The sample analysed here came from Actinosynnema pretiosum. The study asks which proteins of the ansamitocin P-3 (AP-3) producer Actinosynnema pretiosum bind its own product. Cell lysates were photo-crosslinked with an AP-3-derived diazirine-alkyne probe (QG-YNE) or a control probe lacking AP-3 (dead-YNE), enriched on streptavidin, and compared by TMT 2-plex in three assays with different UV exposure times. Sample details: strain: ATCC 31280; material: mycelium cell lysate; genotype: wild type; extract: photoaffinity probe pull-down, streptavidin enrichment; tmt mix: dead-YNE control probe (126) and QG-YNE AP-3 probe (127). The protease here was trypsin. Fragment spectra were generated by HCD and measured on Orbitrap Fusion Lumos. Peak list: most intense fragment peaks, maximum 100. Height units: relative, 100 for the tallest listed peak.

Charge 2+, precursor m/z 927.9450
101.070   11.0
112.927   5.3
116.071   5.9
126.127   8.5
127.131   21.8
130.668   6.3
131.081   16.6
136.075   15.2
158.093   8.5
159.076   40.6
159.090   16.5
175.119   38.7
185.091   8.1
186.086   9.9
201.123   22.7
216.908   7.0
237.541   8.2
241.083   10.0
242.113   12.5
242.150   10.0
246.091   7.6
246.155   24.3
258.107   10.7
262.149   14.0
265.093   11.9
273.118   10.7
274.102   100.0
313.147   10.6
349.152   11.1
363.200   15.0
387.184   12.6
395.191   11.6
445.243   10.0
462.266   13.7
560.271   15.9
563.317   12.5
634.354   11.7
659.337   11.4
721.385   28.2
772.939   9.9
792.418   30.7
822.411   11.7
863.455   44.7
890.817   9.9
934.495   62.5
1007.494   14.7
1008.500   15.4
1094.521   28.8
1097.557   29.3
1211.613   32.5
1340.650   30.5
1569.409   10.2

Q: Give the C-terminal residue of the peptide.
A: That is arginine (R).

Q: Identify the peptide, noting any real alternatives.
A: SADLQENYAAASATVTSR
Chance of being right: 99%

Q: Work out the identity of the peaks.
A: {"175.119": "y(1)", "262.149": "y(2)", "363.200": "y(3)", "462.266": "y(4)", "563.317": "y(5)", "634.354": "y(6)", "721.385": "y(7)", "792.418": "y(8)", "863.455": "y(9)", "934.495": "y(10)", "1097.557": "y(11)", "1211.613": "y(12)", "1340.650": "y(13)", "159.076": "b(2)", "274.102": "b(3)", "387.184": "b(4)", "158.093": "y(1)-NH3", "445.243": "y(4)-NH3", "131.081": "a(2)", "201.123": "internal TV", "242.150": "internal LQ", "258.107": "internal QE", "349.152": "internal NYA", "101.070": "imm Q", "136.075": "imm Y"}

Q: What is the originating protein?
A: YbaB/EbfC family nucleoid-associated protein (KCV87_23700, A0AA45L3D2), residues 23 to 40.

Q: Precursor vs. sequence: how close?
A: The computed m/z is 927.9450; the error is therefore 0.0 ppm.

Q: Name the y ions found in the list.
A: y1, y2, y3, y4, y5, y6, y7, y8, y9, y10, y11, y12 and y13.

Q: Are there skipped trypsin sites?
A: The peptide contains none.